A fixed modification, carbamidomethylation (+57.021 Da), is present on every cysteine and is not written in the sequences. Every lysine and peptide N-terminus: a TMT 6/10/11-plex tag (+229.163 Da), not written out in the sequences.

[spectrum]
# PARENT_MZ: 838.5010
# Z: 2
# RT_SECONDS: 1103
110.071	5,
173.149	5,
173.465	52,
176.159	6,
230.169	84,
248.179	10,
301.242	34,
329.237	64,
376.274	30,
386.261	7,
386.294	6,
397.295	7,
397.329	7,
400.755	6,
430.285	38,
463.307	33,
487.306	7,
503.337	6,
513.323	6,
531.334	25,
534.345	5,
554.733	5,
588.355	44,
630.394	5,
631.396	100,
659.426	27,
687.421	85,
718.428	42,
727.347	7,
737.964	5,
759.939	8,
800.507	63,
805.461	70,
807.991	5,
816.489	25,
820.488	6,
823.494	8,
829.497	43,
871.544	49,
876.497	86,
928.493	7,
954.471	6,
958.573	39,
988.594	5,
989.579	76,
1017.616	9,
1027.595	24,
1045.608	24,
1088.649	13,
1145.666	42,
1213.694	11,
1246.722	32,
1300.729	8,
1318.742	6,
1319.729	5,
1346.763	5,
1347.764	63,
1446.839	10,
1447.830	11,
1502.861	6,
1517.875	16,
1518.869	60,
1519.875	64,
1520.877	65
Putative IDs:
#1 VTTGVLASSPASK: 0.99
Calculated mass: 1674.9922 Da; Precursor error: -2.8 ppm; Bond coverage: 12 of 12; Protein match: Putative ABC transporter protein (CTHT_0068740, G0SH54); Protein positions: 79-91; Taxon: Chaetomium thermophilum; Precursor neutral mass: 1674.987 Da; Order not fixed by the main ion series: none
Labelled peaks: {"y(1)": 376.27, "y(2)": 463.31, "y(3)": 534.35, "y(4)": 631.40, "y(5)": 718.43, "y(6)": 805.46, "y(7)": 876.50, "y(8)": 989.58, "y(9)": 1088.65, "y(10)": 1145.67, "y(11)": 1246.72, "y(12)": 1347.76, "b(1)": 329.24, "b(2)": 430.29, "b(3)": 531.33, "b(4)": 588.36, "b(5)": 687.42, "b(6)": 800.51, "b(7)": 871.54, "b(8)": 958.57, "b(9)": 1045.61, "b(11)": 1213.69, "b(12)": 1300.73, "b(3)-18": 513.32, "b(9)-18": 1027.60, "a(1)": 301.24, "a(3)": 503.34, "a(5)": 659.43, "a(9)": 1017.62, "precursor-18(2+)": 829.50, "tag ion": 230.17}

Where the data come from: The sample derives from Thermochaetoides thermophila. Sample details: strain: CGMCC 3.17990; material: mycelium; medium: CCM medium; time: 3 days growth; temperature: 30, 50 and 55 °C mixed in one TMT set; fraction: 3. Protease: trypsin. These are HCD spectra acquired on Q Exactive Plus.